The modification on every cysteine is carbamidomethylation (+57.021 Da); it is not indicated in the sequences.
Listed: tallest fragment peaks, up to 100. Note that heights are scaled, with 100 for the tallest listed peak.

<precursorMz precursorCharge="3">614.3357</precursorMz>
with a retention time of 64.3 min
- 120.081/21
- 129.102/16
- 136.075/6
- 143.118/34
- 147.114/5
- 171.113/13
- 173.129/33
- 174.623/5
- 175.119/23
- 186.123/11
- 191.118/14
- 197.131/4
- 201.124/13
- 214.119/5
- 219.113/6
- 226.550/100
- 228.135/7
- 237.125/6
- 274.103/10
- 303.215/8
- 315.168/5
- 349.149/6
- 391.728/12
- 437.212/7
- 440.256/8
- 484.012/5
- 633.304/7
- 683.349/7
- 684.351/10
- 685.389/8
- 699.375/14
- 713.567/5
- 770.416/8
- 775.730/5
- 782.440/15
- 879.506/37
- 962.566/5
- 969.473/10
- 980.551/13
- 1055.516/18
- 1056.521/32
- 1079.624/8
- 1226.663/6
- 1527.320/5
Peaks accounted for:
120.081 imm(F)
173.129 a2
175.119 y1
201.124 b2
303.215 y2
315.168 b3
349.149 internal SNF
391.728 y7^2
440.256 y8^2
685.389 y6
782.440 y7
879.506 y8
980.551 y9
1079.624 y10
Proposed peptides:
1. SLNVSNFVTPPPGLDKR (confidence 0.98)
PTMs: none | Monoisotopic mass: 1839.9843 Da | Backbone bonds with an ion: 9 of 16 | Residues whose order the peaks leave open: S1-L2, V4-F7, P12-D15

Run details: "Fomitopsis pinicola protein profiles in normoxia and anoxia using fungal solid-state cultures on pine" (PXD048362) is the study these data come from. Sample organism: Fomitopsis pinicola. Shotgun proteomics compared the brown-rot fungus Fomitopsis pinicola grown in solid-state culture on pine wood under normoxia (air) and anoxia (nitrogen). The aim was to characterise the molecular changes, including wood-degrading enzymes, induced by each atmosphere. Cleavage enzyme: trypsin. Instrument: Orbitrap Exploris 480.